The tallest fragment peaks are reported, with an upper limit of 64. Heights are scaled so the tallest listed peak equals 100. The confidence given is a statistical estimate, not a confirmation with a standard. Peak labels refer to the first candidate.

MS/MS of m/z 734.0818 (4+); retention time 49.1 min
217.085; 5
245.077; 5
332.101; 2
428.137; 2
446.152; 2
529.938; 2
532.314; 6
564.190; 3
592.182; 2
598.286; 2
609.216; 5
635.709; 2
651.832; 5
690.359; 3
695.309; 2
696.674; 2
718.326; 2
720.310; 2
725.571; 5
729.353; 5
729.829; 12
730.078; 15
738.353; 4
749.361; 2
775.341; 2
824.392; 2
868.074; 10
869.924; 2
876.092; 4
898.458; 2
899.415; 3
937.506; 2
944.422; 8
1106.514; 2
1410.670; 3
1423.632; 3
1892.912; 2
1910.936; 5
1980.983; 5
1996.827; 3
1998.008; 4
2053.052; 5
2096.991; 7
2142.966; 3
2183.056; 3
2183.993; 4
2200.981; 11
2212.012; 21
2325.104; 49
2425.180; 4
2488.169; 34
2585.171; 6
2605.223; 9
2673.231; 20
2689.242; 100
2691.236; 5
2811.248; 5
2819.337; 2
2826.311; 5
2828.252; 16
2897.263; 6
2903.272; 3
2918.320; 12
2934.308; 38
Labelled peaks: 532.314 [y5]; 937.506 [y8 +LYE]; 1910.936 [y16]; 2096.991 [y18 +DA]; 2212.012 [y19 +D]; 1106.514 [y19 2+]; 2325.104 [y20 +L]; 2488.169 [y21 +Y]; 868.074 [y22 3+ +N]; 2689.242 [y23 +S]; 245.077 [b2 +DE]; 446.152 [b4 +SN]; 609.216 [b5 +Y]; 720.310 [b12 2+]; 1996.827 [b17]; 1892.912 [y16-H2O]; 2585.171 [y22-NH3]; 428.137 [b4-H2O]; 775.341 [b13-H2O 2+]; 217.085 [a2]; 729.829 [parent-NH3 4+]; 730.078 [parent-NH3 4+ iso1]
Best hit: DESNYLDDALM[Oxidation]RQDAQDLYEAGEKK (90%)
Modified residues: oxidation on M11
Calculated mass: 2932.3033 Da
Mass error: -1.8 ppm
From protein: Annexin A4 (ANXA4, P13214)
Organism: Bos taurus
Residues the ladder does not order: D1-E2, D8-A9, L10-R12, Q13-D17, L18-E20, A21-K25

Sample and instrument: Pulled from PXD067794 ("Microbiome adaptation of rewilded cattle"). Biological source: Bos taurus. Conditions of this sample: material: feces; setting: rewilded free-ranging herd, forest and coastal foraging; extract: microbial cell protein, in-gel tryptic digest. Digested with trypsin. Spectra from timsTOF Pro.